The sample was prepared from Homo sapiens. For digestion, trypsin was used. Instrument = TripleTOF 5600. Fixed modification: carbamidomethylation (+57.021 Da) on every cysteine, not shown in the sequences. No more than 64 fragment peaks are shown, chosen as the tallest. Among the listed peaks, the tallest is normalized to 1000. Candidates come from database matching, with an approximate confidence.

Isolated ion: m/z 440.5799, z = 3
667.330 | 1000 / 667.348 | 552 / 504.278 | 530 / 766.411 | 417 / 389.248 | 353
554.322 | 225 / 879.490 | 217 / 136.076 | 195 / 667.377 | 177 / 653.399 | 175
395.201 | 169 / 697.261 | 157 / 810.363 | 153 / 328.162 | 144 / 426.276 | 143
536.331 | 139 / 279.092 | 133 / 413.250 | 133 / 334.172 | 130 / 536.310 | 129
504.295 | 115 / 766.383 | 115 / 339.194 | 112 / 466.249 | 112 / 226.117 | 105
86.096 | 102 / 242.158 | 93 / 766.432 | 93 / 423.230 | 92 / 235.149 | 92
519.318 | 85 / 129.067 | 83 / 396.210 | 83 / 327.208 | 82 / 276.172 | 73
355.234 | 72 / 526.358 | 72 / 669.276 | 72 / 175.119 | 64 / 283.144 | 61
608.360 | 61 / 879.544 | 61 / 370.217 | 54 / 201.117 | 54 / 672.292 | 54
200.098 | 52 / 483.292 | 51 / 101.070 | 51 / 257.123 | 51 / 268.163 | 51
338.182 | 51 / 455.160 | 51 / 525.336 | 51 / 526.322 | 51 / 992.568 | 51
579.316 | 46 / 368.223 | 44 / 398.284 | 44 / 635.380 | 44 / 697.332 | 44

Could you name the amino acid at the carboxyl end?
R (arginine).

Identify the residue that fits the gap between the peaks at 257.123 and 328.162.
The gap is 71.039, which matches alanine (A), residue mass 71.037.

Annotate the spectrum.
175.119: y1 +R | 276.172: y2 +T | 389.248: y3 +I | 504.278: y4 +D | 667.348: y5 +Y | 334.172: y5²⁺ | 766.411: y6 +V | 879.490: y7 +L | 992.568: y8 +L | 129.067: b2 +GA | 257.123: b4 +AG | 328.162: b5 +A | 554.322: b7 +LL | 653.399: b8 +V | 423.230: b6-H2O | 536.310: b7-H2O | 635.380: b8-H2O | 101.070: a2 | 355.234: int(GALL) | 86.096: imm(L/I) | 136.076: imm(Y)

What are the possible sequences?
GAAGALLVYDITR
Confidence: 0.99
Next best: none found

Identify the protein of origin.
Ras-related protein Rab-2A (RAB2A, P61019), residues 78 to 90 (not unique: other genes encoding it, 1).

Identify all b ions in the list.
b2, b4, b5, b7 and b8.

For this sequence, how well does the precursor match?
The m/z should be 440.5821 in theory, so the error is -5.0 ppm.

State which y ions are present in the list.
y1, y2, y3, y4, y5, y6, y7 and y8.